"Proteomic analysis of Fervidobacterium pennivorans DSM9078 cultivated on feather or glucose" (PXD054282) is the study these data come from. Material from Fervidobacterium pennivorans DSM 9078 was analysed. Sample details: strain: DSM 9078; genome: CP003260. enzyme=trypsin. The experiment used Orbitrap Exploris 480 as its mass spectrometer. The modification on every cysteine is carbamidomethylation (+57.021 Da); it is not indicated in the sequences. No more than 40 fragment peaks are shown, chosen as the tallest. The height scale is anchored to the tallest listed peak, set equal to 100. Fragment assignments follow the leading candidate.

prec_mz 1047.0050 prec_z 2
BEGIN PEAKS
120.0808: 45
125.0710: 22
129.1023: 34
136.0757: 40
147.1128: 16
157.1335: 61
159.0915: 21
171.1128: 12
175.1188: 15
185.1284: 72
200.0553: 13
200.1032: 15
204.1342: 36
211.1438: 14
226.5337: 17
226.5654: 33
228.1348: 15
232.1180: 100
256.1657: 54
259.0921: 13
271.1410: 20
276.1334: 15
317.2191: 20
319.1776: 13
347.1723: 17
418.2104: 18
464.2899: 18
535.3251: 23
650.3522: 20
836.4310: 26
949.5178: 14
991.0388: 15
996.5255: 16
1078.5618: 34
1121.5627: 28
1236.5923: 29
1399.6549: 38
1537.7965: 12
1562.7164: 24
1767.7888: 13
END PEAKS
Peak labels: 147.1128 -> y1 +K, 204.1342 -> y2 +G, 317.2191 -> y3 +I, 464.2899 -> y4 +F, 535.3251 -> y5 +A, 650.3522 -> y6 +D, 836.4310 -> y7 +W, 949.5178 -> y8 +I, 1121.5627 -> y10 +GD, 1236.5923 -> y11 +D, 1399.6549 -> y12 +Y, 1562.7164 -> y13 +Y, 185.1284 -> b2 +AI, 256.1657 -> b3 +A, 129.1023 -> y1-H2O, 157.1335 -> a2, 171.1128 -> int. IG, 200.1032 -> int. AAG, 276.1334 -> int. AGF, 347.1723 -> int. AAGF, 120.0808 -> immonium F, 136.0757 -> immonium Y, 159.0915 -> immonium W
Sequence: AIAAGFYYDGDIWDAFIGK 99%
Molecular formula: C101H137N21O28
Calculated mass: 2091.9942 Da
Intensity explained: 64%
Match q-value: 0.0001
Source protein: Fe-dependent oxidoreductase, alcohol dehydrogenase (Ferpe_1959, H9UER4)
Location: 107-125
Taxon: Fervidobacterium pennivorans
Neutral mass: 2091.995 Da
Residues the ladder does not order: A1-I2, A4-F6, G10-D11